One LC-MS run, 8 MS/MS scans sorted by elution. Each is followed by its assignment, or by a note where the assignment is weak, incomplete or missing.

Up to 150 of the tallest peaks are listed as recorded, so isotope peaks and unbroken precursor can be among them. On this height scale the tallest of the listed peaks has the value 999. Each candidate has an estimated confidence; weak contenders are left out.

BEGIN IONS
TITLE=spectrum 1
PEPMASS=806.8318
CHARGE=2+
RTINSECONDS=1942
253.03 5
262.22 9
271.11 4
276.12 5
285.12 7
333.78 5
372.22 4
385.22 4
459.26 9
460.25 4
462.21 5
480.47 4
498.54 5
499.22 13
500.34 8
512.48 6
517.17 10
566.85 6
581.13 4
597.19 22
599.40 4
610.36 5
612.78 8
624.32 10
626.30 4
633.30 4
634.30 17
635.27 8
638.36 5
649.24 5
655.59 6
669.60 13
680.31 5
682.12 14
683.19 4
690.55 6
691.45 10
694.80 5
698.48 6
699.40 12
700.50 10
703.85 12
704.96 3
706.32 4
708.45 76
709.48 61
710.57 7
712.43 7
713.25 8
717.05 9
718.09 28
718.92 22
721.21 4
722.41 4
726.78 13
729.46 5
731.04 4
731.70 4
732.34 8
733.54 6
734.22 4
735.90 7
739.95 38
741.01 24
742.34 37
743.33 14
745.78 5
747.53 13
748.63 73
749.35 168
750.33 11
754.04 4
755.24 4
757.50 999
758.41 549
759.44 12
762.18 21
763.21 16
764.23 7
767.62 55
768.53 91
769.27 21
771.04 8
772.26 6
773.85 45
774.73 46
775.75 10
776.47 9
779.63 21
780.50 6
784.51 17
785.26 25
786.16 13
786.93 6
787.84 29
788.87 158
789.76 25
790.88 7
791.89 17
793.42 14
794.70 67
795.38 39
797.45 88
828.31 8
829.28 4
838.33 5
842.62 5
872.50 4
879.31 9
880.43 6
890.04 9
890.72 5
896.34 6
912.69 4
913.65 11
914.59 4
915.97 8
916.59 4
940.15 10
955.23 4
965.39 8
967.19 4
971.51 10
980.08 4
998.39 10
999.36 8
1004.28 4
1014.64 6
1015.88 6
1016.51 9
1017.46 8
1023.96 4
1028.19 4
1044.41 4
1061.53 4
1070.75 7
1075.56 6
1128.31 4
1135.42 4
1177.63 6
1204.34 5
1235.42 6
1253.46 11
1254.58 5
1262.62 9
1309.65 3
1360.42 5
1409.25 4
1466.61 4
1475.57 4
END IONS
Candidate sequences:
#1 HDTSASTQSTPAS(+79.97)SR	0.35
#2 HDTSASTQSTPASS(+79.97)R	0.20
#3 HDTSASTQST(+79.97)PASSR	0.15
#4 HDTSASTQS(+79.97)TPASSR	0.15
Localization is not certain.
Ion assignments for the first candidate: y5 597.19 | precursor-H3PO4^2 757.50 | y7-NH3 768.53 | y7 785.26 | y7+i 786.16 | precursor-H2O^2 797.45

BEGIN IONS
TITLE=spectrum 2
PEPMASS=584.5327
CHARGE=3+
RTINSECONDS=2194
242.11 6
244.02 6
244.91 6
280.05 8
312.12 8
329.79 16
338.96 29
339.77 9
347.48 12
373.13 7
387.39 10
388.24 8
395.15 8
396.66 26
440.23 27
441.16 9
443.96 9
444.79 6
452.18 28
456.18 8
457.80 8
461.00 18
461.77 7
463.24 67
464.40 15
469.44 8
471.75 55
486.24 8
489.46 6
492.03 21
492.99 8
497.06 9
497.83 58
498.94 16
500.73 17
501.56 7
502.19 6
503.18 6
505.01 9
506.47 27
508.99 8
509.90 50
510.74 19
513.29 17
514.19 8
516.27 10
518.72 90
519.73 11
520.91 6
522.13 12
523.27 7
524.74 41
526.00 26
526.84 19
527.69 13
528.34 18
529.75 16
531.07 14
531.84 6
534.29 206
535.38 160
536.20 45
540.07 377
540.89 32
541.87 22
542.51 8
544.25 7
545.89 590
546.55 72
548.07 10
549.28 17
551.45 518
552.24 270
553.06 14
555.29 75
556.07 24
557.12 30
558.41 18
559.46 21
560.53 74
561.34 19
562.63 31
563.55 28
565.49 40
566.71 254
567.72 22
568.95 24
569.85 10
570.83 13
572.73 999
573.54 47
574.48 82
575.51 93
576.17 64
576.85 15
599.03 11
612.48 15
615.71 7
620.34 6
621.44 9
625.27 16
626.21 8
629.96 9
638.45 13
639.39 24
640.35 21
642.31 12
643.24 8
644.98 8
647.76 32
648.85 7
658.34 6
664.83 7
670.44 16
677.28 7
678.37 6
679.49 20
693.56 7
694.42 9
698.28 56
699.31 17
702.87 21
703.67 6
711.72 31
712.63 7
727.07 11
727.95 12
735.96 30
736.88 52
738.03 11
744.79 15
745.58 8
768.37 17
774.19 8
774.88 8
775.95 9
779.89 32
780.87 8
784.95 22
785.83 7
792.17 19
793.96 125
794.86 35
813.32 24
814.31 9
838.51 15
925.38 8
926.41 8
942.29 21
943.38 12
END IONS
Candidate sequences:
#1 ESLKEEDES(+79.97)DDDNM(+15.99)	0.95
Ion assignments: b4-H2O 440.23 | b4-H2O+i 441.16 | precursor-H3PO4^3 551.45 | b10-H3PO4^2 572.73 | y11^2 711.72 | b12^2 736.88 | b13^2 793.96

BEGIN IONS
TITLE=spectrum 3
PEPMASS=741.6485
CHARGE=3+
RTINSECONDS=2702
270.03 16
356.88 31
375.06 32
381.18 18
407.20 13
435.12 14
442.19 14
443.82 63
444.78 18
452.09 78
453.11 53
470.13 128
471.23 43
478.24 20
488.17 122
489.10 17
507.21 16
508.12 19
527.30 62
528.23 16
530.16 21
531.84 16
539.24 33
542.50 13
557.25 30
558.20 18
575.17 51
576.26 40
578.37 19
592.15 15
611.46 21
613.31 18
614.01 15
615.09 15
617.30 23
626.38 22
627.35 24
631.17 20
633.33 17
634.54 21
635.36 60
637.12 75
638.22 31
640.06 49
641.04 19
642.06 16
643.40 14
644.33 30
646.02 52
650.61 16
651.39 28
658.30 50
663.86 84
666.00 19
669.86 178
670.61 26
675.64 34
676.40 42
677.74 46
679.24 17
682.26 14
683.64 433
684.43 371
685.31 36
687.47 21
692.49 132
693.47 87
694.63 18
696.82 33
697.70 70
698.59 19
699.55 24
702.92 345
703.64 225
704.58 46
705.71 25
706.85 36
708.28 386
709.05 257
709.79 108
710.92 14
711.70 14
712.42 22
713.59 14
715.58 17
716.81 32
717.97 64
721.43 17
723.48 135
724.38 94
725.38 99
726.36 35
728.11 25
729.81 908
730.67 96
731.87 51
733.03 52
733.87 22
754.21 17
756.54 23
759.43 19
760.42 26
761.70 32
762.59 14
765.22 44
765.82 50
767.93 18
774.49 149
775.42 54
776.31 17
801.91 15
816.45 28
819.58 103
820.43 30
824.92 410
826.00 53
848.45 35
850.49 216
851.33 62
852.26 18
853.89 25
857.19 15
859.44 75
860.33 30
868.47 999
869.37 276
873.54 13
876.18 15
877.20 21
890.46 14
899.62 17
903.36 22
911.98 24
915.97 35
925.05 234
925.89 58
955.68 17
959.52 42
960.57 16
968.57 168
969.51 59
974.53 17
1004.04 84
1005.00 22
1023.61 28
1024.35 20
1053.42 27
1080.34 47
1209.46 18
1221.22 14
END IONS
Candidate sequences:
#1 DTASLSTT(+79.97)PSES(+79.97)PRAQATSR	0.70
#2 DTASLSTT(+79.97)PSESPRAQATS(+79.97)R	0.10
#3 DTASLSTT(+79.97)PSESPRAQAT(+79.97)SR	0.05
#4 DTASLSTTPS(+79.97)ES(+79.97)PRAQATSR	0.05
Localization is not certain.
Ion assignments for the first candidate: b4 375.06 | b5-H2O 470.13 | b5-H2O+i 471.23 | b5 488.17 | b5+i 489.10 | b6 575.17 | b7 676.40 | y12^2 683.64 | y19^3 703.64 | y13-H3PO4^2 725.38 | y13^2 774.49 | y15-H3PO4^2 819.58 | y14^2 824.92 | y15^2 868.47 | y16^2 925.05 | y17^2 968.57 | y18^2 1004.04 | y9 1053.42

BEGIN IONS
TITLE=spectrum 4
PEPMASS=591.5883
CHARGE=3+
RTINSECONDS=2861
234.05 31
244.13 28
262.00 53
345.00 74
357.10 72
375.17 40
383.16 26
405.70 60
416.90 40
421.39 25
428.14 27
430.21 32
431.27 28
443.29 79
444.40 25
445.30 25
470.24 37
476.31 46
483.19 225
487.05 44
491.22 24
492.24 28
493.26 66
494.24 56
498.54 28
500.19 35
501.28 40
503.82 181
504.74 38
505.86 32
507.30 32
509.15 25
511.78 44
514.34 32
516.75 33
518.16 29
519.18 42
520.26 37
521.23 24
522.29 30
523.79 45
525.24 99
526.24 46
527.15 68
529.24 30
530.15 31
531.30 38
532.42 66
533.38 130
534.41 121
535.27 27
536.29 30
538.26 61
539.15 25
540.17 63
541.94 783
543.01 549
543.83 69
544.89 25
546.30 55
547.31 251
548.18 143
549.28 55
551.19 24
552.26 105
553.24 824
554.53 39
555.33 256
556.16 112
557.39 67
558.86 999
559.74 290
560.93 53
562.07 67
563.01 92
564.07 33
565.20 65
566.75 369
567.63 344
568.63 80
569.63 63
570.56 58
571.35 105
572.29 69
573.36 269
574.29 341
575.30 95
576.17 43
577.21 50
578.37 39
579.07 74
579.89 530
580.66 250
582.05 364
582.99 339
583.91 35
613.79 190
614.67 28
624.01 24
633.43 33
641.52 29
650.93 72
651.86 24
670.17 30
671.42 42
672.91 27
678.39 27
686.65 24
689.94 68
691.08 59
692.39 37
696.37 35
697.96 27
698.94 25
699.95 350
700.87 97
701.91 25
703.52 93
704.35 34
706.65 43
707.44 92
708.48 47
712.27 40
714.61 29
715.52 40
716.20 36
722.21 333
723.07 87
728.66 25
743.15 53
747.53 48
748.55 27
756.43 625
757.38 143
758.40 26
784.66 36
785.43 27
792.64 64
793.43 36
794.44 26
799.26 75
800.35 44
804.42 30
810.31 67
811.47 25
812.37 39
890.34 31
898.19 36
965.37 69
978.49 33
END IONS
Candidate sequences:
#1 C(+57.02)TLGDRSS(+79.97)LENDTPK	0.80
#2 C(+57.02)TLGDRS(+79.97)SLENDTPK	0.20
Localization is not certain.
Ion assignments for the first candidate: b3 375.17 | y8-H2O^2 483.19 | b5 547.31 | precursor-H3PO4^3 558.86 | y5 574.29 | y5+i 575.30 | y10^2 613.79 | y12^2 699.95 | y6 or b6 703.52 | y13-H3PO4^2 707.44 | y13^2 756.43

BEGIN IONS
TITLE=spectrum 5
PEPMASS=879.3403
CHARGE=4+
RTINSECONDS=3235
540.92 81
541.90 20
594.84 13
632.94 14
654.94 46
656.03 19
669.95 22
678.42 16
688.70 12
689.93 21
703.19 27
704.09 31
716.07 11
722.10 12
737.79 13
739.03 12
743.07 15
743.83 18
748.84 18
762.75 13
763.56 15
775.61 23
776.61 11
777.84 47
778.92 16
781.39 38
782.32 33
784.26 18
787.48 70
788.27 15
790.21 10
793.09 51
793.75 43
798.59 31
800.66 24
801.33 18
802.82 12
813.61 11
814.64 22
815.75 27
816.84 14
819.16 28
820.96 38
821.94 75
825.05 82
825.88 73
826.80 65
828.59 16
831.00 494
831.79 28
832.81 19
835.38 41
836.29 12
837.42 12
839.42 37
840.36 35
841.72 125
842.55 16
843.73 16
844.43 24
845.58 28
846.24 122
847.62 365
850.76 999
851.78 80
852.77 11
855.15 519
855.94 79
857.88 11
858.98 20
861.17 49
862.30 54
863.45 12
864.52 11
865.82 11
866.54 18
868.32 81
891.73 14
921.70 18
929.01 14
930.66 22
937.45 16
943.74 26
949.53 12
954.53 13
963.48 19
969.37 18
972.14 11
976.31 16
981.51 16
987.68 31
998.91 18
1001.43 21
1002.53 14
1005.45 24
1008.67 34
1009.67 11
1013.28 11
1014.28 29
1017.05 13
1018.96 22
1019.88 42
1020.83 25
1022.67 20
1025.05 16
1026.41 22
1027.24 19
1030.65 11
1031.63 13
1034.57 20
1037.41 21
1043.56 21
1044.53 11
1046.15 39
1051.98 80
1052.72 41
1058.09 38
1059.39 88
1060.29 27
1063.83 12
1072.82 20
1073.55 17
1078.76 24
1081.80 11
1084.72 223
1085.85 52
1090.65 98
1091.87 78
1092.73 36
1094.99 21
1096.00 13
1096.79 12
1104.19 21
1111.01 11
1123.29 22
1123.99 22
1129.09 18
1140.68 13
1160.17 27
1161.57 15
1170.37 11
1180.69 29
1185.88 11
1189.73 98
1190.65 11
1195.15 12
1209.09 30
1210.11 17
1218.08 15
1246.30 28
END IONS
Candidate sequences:
#1 EGEAAGGDHETES(+79.97)TS(+79.97)DKETDIDDRYGDLDAR	0.20
#2 EGEAAGGDHETESTS(+79.97)DKET(+79.97)DIDDRYGDLDAR	0.10
#3 EGEAAGGDHET(+79.97)ESTS(+79.97)DKETDIDDRYGDLDAR	0.10
#4 EGEAAGGDHETES(+79.97)TSDKET(+79.97)DIDDRYGDLDAR	0.10
Localization is not certain.
Ion assignments for the first candidate: y9^2 540.92 | b23^3 850.76 | precursor-H3PO4^4 855.15 | b29^3 1090.65

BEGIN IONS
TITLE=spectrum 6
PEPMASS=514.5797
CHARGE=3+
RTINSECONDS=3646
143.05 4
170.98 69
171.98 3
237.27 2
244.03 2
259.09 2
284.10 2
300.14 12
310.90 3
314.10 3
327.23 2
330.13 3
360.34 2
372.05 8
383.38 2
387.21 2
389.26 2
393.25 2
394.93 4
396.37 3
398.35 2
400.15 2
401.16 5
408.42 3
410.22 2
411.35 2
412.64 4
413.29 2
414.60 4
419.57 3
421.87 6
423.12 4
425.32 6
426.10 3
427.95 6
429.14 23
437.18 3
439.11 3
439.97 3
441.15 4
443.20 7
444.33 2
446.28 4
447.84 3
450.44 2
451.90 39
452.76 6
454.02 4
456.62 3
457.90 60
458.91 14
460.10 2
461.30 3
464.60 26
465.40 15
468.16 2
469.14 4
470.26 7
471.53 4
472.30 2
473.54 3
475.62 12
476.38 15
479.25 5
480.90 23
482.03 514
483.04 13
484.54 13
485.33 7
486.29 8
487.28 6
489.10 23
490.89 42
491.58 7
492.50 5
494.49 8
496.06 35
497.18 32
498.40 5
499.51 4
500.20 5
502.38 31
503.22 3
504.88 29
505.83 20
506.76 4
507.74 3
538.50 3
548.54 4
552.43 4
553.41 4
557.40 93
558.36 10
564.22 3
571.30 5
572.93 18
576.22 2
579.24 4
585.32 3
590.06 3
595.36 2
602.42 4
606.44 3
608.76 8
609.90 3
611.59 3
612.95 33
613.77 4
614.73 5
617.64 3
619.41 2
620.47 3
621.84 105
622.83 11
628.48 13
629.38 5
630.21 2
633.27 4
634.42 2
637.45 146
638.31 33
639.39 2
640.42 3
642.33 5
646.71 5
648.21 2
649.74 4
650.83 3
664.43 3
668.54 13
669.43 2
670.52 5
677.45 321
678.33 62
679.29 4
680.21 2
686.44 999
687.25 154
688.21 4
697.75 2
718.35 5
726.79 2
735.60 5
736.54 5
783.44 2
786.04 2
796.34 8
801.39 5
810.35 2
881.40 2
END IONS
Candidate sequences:
#1 AVEEPLNAFKES(+79.97)K	0.90
Ion assignments: b2 170.98 | b4 429.14 | precursor-H3PO4^3 482.03 | y9^2 557.40 | y10-H2O^2 612.95 | y10^2 621.84 | y11-H3PO4^2 637.45 | y11-H2O^2 677.45 | y11^2 686.44

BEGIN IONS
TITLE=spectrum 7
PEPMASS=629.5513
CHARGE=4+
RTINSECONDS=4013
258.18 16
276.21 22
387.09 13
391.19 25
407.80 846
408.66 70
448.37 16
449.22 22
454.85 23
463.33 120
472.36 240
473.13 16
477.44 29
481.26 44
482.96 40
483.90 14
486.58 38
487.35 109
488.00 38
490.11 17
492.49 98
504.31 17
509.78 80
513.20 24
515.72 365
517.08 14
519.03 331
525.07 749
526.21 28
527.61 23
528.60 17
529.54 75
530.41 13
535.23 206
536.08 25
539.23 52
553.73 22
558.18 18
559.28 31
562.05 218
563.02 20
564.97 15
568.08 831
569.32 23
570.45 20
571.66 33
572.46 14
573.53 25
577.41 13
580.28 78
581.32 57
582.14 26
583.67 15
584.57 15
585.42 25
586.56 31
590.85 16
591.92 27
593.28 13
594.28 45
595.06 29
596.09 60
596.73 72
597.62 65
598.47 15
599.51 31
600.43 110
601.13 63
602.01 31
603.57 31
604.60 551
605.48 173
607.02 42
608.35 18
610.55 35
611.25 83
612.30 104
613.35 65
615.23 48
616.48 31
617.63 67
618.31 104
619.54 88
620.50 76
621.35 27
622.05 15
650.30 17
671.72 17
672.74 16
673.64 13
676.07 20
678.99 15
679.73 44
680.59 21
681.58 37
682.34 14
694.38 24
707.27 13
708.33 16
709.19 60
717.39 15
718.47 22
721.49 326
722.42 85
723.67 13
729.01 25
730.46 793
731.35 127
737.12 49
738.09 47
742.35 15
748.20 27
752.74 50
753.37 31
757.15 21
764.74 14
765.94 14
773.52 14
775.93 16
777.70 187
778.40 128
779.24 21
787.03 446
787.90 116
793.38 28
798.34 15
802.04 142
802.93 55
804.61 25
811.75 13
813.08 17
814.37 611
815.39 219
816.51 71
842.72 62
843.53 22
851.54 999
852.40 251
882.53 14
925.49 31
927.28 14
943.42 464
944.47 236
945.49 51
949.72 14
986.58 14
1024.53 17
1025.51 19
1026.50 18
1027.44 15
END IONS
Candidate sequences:
#1 DRS(+79.97)SSAPNVHINTIEPVNIDEK	0.40
#2 DRSS(+79.97)SAPNVHINTIEPVNIDEK	0.30
#3 DRSSS(+79.97)APNVHINTIEPVNIDEK	0.20
#4 DRSSSAPNVHINT(+79.97)IEPVNIDEK	0.05
Localization is not certain.
Ion assignments for the first candidate: y2 276.21 | y7^2 407.80 | y8^2 472.36 | b13^3 or y4-NH3 487.35 | b14-H3PO4^3 492.49 | b14^3 525.07 | b15^3 568.08 | b16^3 or y5-H2O 600.43 | y5 618.31 | b13-H3PO4^2 681.58 | b13-H2O^2 721.49 | b13^2 730.46 | b14^2 787.03 | y7 814.37 | y7+i 815.39 | b15^2 851.54 | y8 943.42 | y8+i 944.47

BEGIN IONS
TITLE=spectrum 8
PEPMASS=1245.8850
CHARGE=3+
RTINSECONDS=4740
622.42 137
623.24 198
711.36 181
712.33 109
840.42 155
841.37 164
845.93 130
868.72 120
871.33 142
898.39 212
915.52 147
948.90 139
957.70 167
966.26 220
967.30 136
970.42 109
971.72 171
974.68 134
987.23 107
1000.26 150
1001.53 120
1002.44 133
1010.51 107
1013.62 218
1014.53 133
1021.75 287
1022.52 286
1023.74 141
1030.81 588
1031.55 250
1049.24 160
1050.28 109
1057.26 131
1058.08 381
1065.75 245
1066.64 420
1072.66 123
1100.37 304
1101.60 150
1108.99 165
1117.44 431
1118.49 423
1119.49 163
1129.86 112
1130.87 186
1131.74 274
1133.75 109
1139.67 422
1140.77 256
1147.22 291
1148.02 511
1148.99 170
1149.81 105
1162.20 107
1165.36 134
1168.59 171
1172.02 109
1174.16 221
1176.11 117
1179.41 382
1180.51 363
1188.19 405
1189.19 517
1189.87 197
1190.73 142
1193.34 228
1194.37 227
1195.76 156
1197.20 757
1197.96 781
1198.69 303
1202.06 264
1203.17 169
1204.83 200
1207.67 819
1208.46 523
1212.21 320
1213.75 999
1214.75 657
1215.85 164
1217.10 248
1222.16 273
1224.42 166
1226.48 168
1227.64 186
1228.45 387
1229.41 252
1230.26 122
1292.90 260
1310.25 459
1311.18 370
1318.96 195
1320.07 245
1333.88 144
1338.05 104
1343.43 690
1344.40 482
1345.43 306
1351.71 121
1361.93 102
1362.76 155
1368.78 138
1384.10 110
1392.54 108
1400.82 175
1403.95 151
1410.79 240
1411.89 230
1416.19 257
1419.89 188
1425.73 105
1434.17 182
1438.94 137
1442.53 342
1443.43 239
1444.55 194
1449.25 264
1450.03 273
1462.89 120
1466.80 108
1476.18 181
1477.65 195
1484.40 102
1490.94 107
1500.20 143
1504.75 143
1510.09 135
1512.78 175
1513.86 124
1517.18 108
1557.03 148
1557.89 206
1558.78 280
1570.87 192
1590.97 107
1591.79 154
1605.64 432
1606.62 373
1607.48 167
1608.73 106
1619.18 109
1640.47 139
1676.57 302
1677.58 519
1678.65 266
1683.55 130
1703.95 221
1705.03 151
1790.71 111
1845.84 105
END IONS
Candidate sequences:
#1 AQGDHLPPVSDPFDNNNQIAYVDQSDSVDSS(+79.97)PVK	0.70
#2 AQGDHLPPVSDPFDNNNQIAYVDQSDSVDS(+79.97)SPVK	0.20
#3 AQGDHLPPVSDPFDNNNQIAYVDQSDS(+79.97)VDSSPVK	0.10
Localization is not certain.
Ion assignments for the first candidate: y8 or b9-NH3 898.39 | b10 or y10-H3PO4 1002.44 | b19^2 1030.81 | y10 1100.37 | b11 1117.44 | b21^2 1148.02 | y21^2 1188.19 | b22^2 1197.20 | y11 1228.45 | y11+i 1229.41 | y23^2 1310.25 | y12 1343.43 | y12+i 1344.40 | y13 1442.53 | y13+i 1443.43 | b28^2 1512.78 | y28^2 1557.89 | y14 1605.64 | y14+i 1606.62 | y15 1676.57

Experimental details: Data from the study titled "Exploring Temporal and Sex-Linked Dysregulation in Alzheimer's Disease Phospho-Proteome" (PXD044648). In terms of species, the sample is from Mus musculus. The sample: material: hippocampus; time: 9 months of age; extract: TiO2-enriched phosphopeptides. The proteins were cleaved with trypsin. Mass spectrometer: LTQ Orbitrap Elite. Fragmentation method: CID. MS2 resolution: low (0.5 m/z tolerance).